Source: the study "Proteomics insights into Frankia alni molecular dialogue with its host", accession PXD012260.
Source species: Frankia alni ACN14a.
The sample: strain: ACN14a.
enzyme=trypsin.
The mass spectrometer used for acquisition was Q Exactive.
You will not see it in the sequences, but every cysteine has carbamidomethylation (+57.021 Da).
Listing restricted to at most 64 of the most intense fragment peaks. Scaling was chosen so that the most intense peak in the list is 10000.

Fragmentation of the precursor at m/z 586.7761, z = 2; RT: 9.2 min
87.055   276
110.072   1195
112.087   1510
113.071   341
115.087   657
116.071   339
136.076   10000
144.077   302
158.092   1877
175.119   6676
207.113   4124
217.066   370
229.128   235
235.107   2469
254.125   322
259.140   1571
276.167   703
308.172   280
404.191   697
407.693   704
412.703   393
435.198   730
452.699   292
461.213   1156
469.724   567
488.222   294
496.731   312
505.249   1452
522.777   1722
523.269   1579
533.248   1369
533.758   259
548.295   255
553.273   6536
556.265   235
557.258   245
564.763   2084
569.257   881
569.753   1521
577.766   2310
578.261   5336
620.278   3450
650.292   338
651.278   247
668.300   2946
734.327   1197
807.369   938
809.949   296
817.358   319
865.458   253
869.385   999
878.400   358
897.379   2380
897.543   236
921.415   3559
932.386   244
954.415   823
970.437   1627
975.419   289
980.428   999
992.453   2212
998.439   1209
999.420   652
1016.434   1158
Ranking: {"YANRDGGYTR": "near certain, 99%"}
Formula: C49H73N17O17
Monoisotopic mass: 1171.5370 Da
Mass error: +0.5 ppm
From protein: Large ribosomal subunit protein bL17 (rplQ, Q0RRP2)
Protein positions: 87-96
Species: Frankia alni
Order not fixed by the main ion series: Y1-A2
Labelled peaks: immonium N (87.055); immonium R-NH3 (112.087); immonium Y (136.076); y1-NH3 (158.092); y1 (175.119); a2 (207.113); b2 (235.107); y2-NH3 (259.140); y2 (276.167); y7-NH3^2+ (404.191); y7^2+ (412.703); y8-NH3^2+ (461.213); y8^2+ (469.724); b4-NH3 (488.222); y9-NH3^2+ (496.731); b4 (505.249); y5 (553.273); precursor-H2O^2+ (577.766); precursor-NH3^2+ (578.261); b5 (620.278); y6-H2O (650.292); y6-NH3 (651.278); y6 (668.300); b7 (734.327); y7-NH3 (807.369); a8 (869.385); b8 (897.379); y8-NH3 (921.415); a9 (970.437); b9-H2O (980.428); y9-NH3 (992.453); b9 (998.439)